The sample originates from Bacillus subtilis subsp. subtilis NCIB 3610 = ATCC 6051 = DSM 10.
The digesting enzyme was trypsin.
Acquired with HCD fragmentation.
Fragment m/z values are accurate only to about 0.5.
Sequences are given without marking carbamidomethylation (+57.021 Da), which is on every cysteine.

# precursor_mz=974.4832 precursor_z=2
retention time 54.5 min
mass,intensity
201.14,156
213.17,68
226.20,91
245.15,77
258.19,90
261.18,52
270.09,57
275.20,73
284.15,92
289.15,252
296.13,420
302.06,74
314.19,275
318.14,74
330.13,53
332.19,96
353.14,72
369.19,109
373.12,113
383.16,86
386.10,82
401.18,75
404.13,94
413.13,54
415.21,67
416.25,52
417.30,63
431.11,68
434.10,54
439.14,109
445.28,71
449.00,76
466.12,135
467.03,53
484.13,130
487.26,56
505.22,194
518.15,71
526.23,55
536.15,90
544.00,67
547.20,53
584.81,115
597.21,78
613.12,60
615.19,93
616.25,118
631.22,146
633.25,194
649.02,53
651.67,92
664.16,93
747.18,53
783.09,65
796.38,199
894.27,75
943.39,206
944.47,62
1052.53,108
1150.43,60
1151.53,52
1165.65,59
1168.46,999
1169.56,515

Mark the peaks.
275.20: y2, 404.13: y3, 505.22: y4, 796.38: y6, 943.39: y7, 536.15: y8(2+), 1168.46: y9, 584.81: y9(2+), 201.14: b2, 314.19: b3, 445.28: b4, 386.10: y3-H2O, 487.26: y4-H2O, 1150.43: y9-H2O, 296.13: b3-H2O, 417.30: a4, 615.19: b6-H2O or y5-H2O, 616.25: y5-NH3 or b6-NH3, 633.25: y5 or b6, 944.47: y7 iso1, 1169.56: y9 iso1

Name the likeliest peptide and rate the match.
LSLMSTFPQFYQTEQK (confidence 0.99)